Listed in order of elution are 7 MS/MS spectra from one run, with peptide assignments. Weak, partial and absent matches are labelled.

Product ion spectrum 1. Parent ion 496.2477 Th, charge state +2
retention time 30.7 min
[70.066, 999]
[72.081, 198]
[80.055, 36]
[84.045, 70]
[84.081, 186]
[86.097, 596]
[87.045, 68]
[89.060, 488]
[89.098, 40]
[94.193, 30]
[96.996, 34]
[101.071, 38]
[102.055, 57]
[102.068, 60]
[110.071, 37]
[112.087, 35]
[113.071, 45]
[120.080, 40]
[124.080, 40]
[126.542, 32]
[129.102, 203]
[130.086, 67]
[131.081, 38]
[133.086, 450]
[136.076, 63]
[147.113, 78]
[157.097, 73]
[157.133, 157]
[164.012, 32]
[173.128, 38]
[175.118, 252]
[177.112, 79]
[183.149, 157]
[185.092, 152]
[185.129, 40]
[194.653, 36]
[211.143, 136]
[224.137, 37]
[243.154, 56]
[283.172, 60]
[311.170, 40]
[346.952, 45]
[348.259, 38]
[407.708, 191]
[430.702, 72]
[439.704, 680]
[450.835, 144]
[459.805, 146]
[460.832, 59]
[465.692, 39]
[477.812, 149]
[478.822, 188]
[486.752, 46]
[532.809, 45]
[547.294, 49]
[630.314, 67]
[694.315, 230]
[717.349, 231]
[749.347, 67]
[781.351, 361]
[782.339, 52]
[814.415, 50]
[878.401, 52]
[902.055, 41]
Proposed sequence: LPSGTVM[Oxidation]DR (prob. 45%)
Matched peaks:
[70.066, 999] [P immonium]
[72.081, 198] [V immonium]
[80.055, 36] [n/a]
[84.045, 70] [n/a]
[84.081, 186] [n/a]
[86.097, 596] [L/I immonium]
[87.045, 68] [n/a]
[89.060, 488] [n/a]
[89.098, 40] [n/a]
[94.193, 30] [n/a]
[96.996, 34] [n/a]
[101.071, 38] [n/a]
[102.055, 57] [n/a]
[102.068, 60] [n/a]
[110.071, 37] [n/a]
[112.087, 35] [R-NH3 immonium]
[113.071, 45] [n/a]
[120.080, 40] [n/a]
[124.080, 40] [n/a]
[126.542, 32] [n/a]
[129.102, 203] [n/a]
[130.086, 67] [n/a]
[131.081, 38] [n/a]
[133.086, 450] [n/a]
[136.076, 63] [n/a]
[147.113, 78] [n/a]
[157.097, 73] [internal PS-CO]
[157.133, 157] [n/a]
[164.012, 32] [n/a]
[173.128, 38] [n/a]
[175.118, 252] [y1]
[177.112, 79] [n/a]
[183.149, 157] [a2]
[185.092, 152] [internal PS]
[185.129, 40] [n/a]
[194.653, 36] [n/a]
[211.143, 136] [b2]
[224.137, 37] [n/a]
[243.154, 56] [n/a]
[283.172, 60] [n/a]
[311.170, 40] [n/a]
[346.952, 45] [n/a]
[348.259, 38] [n/a]
[407.708, 191] [y8-CH4SO++]
[430.702, 72] [y8-H2O++]
[439.704, 680] [y8++]
[450.835, 144] [n/a]
[459.805, 146] [n/a]
[460.832, 59] [n/a]
[465.692, 39] [n/a]
[477.812, 149] [n/a]
[478.822, 188] [n/a]
[486.752, 46] [n/a]
[532.809, 45] [n/a]
[547.294, 49] [n/a]
[630.314, 67] [y6-CH4SO]
[694.315, 230] [y6]
[717.349, 231] [y7-CH4SO]
[749.347, 67] [n/a]
[781.351, 361] [y7]
[782.339, 52] [n/a]
[814.415, 50] [n/a]
[878.401, 52] [y8]
[902.055, 41] [n/a]

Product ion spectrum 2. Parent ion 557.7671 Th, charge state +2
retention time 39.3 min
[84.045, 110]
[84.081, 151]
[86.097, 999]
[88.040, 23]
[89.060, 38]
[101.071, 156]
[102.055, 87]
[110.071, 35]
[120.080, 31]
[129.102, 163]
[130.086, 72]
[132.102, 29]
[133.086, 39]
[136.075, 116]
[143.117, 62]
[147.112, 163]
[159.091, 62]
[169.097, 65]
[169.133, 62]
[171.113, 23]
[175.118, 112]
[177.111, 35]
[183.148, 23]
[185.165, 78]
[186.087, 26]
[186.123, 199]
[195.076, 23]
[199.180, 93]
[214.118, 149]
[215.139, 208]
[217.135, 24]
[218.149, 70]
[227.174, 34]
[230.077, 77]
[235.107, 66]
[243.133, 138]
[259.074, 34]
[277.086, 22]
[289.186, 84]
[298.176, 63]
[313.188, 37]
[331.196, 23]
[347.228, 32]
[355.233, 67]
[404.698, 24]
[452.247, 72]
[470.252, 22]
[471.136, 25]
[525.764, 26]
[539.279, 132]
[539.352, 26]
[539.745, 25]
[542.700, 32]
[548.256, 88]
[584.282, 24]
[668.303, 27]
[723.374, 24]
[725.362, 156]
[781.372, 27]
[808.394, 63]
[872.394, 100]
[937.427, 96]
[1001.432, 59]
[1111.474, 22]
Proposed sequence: IEM[Oxidation]WSYAAK (prob. 99%)
Elemental formula: C51H75N11O15S
Monoisotopic mass: 1113.5165 Da
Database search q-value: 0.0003
Matched peaks:
[84.045, 110] [E-H2O immonium]
[84.081, 151] [K-NH3 immonium]
[86.097, 999] [L/I immonium]
[88.040, 23] [n/a]
[89.060, 38] [n/a]
[101.071, 156] [n/a]
[102.055, 87] [E immonium]
[110.071, 35] [n/a]
[120.080, 31] [n/a]
[129.102, 163] [y1-H2O]
[130.086, 72] [y1-NH3]
[132.102, 29] [n/a]
[133.086, 39] [n/a]
[136.075, 116] [Y immonium]
[143.117, 62] [n/a]
[147.112, 163] [y1]
[159.091, 62] [W immonium]
[169.097, 65] [n/a]
[169.133, 62] [n/a]
[171.113, 23] [n/a]
[175.118, 112] [n/a]
[177.111, 35] [n/a]
[183.148, 23] [n/a]
[185.165, 78] [n/a]
[186.087, 26] [n/a]
[186.123, 199] [n/a]
[195.076, 23] [n/a]
[199.180, 93] [n/a]
[214.118, 149] [n/a]
[215.139, 208] [a2]
[217.135, 24] [n/a]
[218.149, 70] [y2]
[227.174, 34] [n/a]
[230.077, 77] [n/a]
[235.107, 66] [internal YA]
[243.133, 138] [b2]
[259.074, 34] [internal EM[Oxidation]-H2O]
[277.086, 22] [internal EM[Oxidation]]
[289.186, 84] [y3]
[298.176, 63] [n/a]
[313.188, 37] [n/a]
[331.196, 23] [n/a]
[347.228, 32] [n/a]
[355.233, 67] [n/a]
[404.698, 24] [n/a]
[452.247, 72] [y4]
[470.252, 22] [n/a]
[471.136, 25] [n/a]
[525.764, 26] [p-CH4SO++]
[539.279, 132] [y5]
[539.352, 26] [n/a]
[539.745, 25] [n/a]
[542.700, 32] [n/a]
[548.256, 88] [n/a]
[584.282, 24] [n/a]
[668.303, 27] [n/a]
[723.374, 24] [n/a]
[725.362, 156] [y6]
[781.372, 27] [n/a]
[808.394, 63] [y7-CH4SO]
[872.394, 100] [y7]
[937.427, 96] [n/a]
[1001.432, 59] [y8]
[1111.474, 22] [n/a]

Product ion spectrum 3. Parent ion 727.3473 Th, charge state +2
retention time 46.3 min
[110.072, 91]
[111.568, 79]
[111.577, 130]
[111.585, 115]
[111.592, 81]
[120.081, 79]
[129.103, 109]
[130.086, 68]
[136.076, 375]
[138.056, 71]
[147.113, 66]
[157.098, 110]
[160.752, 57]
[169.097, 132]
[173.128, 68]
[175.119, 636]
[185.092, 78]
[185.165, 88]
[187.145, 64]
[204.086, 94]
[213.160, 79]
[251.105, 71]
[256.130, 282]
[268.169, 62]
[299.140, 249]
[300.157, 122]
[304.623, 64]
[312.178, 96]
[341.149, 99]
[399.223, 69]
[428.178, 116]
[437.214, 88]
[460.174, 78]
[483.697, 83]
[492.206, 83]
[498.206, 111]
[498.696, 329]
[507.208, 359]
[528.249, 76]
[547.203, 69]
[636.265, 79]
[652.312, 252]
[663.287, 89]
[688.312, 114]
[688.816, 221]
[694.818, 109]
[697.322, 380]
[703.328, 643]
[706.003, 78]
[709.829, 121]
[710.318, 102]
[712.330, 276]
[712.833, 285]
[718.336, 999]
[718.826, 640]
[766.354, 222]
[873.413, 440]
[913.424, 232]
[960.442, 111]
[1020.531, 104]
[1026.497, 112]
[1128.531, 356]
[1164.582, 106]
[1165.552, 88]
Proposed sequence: SPAGDIFNPEHNR (prob. 98%)
Elemental formula: C62H92N20O21
Monoisotopic mass: 1452.6746 Da
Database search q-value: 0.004
Matched peaks:
[110.072, 91] [H immonium]
[111.568, 79] [n/a]
[111.577, 130] [n/a]
[111.585, 115] [n/a]
[111.592, 81] [n/a]
[120.081, 79] [F immonium]
[129.103, 109] [n/a]
[130.086, 68] [n/a]
[136.076, 375] [n/a]
[138.056, 71] [n/a]
[147.113, 66] [n/a]
[157.098, 110] [a2]
[160.752, 57] [n/a]
[169.097, 132] [n/a]
[173.128, 68] [n/a]
[175.119, 636] [y1]
[185.092, 78] [b2]
[185.165, 88] [n/a]
[187.145, 64] [n/a]
[204.086, 94] [n/a]
[213.160, 79] [n/a]
[251.105, 71] [n/a]
[256.130, 282] [b3]
[268.169, 62] [n/a]
[299.140, 249] [n/a]
[300.157, 122] [n/a]
[304.623, 64] [n/a]
[312.178, 96] [n/a]
[341.149, 99] [n/a]
[399.223, 69] [n/a]
[428.178, 116] [b5]
[437.214, 88] [n/a]
[460.174, 78] [n/a]
[483.697, 83] [n/a]
[492.206, 83] [n/a]
[498.206, 111] [n/a]
[498.696, 329] [n/a]
[507.208, 359] [n/a]
[528.249, 76] [n/a]
[547.203, 69] [n/a]
[636.265, 79] [n/a]
[652.312, 252] [y5]
[663.287, 89] [n/a]
[688.312, 114] [n/a]
[688.816, 221] [n/a]
[694.818, 109] [n/a]
[697.322, 380] [n/a]
[703.328, 643] [n/a]
[706.003, 78] [n/a]
[709.829, 121] [n/a]
[710.318, 102] [n/a]
[712.330, 276] [n/a]
[712.833, 285] [n/a]
[718.336, 999] [p-H2O++]
[718.826, 640] [p-NH3++]
[766.354, 222] [y6]
[873.413, 440] [n/a]
[913.424, 232] [y7]
[960.442, 111] [n/a]
[1020.531, 104] [n/a]
[1026.497, 112] [y8]
[1128.531, 356] [n/a]
[1164.582, 106] [n/a]
[1165.552, 88] [n/a]

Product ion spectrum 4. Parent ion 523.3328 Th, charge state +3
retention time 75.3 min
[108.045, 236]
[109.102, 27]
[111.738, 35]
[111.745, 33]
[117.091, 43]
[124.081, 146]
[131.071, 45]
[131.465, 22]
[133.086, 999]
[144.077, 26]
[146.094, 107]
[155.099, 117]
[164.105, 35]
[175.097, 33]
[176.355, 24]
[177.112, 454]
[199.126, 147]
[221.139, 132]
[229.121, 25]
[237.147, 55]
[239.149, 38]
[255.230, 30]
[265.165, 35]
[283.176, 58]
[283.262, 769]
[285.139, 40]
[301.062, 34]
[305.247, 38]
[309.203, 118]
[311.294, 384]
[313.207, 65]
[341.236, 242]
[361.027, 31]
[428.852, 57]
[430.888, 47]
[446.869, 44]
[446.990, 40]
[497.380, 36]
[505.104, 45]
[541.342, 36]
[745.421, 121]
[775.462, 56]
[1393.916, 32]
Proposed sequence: unknown

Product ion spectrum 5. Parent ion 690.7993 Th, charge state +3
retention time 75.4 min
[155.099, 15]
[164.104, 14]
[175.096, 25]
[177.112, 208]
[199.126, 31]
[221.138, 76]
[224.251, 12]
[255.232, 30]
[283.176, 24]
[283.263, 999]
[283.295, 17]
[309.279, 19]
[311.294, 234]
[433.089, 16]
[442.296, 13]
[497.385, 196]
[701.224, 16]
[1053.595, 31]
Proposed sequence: no confident match

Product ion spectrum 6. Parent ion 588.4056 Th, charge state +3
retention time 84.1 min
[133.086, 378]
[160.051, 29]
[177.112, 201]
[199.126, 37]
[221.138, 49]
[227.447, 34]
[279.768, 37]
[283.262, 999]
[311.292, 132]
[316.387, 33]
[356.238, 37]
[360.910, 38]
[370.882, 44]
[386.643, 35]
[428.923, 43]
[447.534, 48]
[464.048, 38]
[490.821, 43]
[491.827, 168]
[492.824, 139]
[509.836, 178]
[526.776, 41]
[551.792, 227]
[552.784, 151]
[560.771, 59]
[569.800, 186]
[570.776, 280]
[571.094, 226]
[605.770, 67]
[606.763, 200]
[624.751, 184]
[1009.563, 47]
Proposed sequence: no reliable match

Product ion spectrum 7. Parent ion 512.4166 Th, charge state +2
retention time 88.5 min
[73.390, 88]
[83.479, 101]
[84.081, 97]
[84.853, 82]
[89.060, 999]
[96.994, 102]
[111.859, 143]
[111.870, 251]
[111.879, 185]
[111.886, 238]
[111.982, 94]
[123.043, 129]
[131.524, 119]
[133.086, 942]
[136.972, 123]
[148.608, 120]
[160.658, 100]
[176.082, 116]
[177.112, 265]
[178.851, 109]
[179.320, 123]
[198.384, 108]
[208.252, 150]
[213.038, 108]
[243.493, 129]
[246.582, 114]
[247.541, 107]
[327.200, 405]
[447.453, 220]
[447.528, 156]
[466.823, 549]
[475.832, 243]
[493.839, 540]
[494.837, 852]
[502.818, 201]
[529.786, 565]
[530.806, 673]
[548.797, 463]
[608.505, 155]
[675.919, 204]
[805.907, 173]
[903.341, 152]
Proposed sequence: no confident match

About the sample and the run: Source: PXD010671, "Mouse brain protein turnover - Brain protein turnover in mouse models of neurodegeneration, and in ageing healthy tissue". Derived from Mus musculus. Mice fed 13C6-lysine diet for 6-8 days; tissue fractionated, proteins detergent-extracted, SDS-PAGE, 16 gel slices in-gel trypsin digested; nanoLC C18 120 min gradient, Q Exactive Plus DDA HCD; SILAM turnover and label-free quantification in MaxQuant. Recorded for this sample: medium: heavy lysine (13C6-lysine) diet. Enzyme: trypsin. Fragmented using HCD.